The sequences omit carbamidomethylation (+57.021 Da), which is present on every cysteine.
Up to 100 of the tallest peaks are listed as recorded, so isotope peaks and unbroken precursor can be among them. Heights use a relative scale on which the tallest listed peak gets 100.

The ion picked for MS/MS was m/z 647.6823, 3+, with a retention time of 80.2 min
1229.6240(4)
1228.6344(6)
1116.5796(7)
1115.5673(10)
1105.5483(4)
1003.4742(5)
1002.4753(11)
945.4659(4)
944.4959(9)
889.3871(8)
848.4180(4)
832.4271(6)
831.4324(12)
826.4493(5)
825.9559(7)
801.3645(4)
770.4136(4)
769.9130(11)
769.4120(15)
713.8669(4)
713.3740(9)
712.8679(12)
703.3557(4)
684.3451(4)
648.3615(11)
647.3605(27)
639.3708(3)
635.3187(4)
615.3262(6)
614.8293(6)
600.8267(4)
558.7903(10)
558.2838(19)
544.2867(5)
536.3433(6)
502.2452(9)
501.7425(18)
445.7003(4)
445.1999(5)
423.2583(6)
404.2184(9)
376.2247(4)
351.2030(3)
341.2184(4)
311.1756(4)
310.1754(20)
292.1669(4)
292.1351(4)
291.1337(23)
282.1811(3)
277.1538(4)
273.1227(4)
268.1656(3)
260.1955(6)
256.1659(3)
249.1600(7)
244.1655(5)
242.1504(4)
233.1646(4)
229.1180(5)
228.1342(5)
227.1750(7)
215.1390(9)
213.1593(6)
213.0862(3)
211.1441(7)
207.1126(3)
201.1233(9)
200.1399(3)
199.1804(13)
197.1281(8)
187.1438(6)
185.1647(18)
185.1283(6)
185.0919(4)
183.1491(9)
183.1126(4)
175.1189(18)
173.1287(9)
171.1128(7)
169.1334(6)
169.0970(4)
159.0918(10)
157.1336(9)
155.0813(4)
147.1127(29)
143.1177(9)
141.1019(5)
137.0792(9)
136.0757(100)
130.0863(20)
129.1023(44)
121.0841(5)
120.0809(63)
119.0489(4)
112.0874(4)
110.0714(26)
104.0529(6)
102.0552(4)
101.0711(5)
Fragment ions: 147.1127 y_1, 310.1754 y_2, 423.2583 y_3, 536.3433 y_4, 712.8679 y_11^2, 769.4120 y_12^2, 825.9559 y_13^2, 291.1337 b_2, 404.2184 b_3, 703.3557 b_11^2, 129.1023 y_1-H2O, 130.0863 y_1-NH3, 292.1669 y_2-H2O, 544.2867 y_9-H2O^2, 273.1227 b_2-H2O, 376.2247 a_3, 110.0714 H immonium, 112.0874 R-NH3 immonium, 136.0757 Y immonium, 137.0792 Y immonium 13C, 292.1351 b_2 13C, 311.1756 y_2 13C, 713.3740 y_11^2 13C, 769.9130 y_12^2 13C, 770.4136 y_12^2 13C2
Possible peptides: {"(+27.99)-VYLLYRPGHYDILYK": "80%"}

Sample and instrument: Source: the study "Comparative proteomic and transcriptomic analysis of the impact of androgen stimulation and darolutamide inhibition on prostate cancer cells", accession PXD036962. Taxonomy: Homo sapiens. The sample: strain: VCaP; material: prostate cancer cell line. Enzyme used for proteolysis: trypsin. Mass spectrometer Q Exactive Plus, fragmentation HCD.